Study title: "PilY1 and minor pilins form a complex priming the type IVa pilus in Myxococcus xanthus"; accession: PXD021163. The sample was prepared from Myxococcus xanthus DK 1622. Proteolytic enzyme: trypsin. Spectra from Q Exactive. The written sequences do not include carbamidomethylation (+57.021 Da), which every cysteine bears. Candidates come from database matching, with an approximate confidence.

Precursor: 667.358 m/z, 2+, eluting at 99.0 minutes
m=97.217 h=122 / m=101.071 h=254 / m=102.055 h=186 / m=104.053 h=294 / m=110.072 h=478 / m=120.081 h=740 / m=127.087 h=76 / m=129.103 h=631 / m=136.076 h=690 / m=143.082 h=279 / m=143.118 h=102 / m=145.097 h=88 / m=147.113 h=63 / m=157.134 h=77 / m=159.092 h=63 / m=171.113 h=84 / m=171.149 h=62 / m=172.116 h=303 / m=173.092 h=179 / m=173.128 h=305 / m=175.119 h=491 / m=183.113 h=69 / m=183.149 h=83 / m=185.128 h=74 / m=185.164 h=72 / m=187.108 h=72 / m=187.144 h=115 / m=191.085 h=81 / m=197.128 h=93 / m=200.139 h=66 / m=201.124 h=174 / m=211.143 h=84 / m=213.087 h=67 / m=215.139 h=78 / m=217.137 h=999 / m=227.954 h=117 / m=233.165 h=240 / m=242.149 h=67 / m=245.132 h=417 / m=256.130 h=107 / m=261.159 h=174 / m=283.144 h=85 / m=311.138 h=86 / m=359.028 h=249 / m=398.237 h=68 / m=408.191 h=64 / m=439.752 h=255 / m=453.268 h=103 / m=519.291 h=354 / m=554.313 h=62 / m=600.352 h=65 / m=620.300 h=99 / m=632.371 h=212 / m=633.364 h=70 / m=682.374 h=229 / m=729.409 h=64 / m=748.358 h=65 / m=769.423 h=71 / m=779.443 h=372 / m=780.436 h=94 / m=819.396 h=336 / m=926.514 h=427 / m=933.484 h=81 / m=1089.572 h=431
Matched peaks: 175.12 -> y1 +R, 519.29 -> y5, 632.37 -> y6 +L, 779.44 -> y7 +F, 926.51 -> y8 +F, 1089.57 -> y9 +Y, 245.13 -> b2 +ML, 408.19 -> b3 +Y, 217.14 -> a2, 143.12 -> internal LG-CO, 171.11 -> internal LG, 173.13 -> internal SL-CO, 183.11 -> internal SL-H2O, 201.12 -> internal SL, 233.17 -> internal FL-CO, 261.16 -> internal FL, 283.14 -> internal YF-CO, 311.14 -> internal YF, 104.05 -> imm(M), 120.08 -> imm(F), 136.08 -> imm(Y)
Rank 1: MLYFFLGSSLR
Posterior probability: 0.90
Other candidates: none
Explained intensity: 53%
Bond coverage: 6 of 10
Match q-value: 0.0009
Protein: Pirin family protein (MXAN_2232, Q1DA70)
Organism: Myxococcus xanthus
Residues whose order the peaks leave open: M1-L2, G7-L10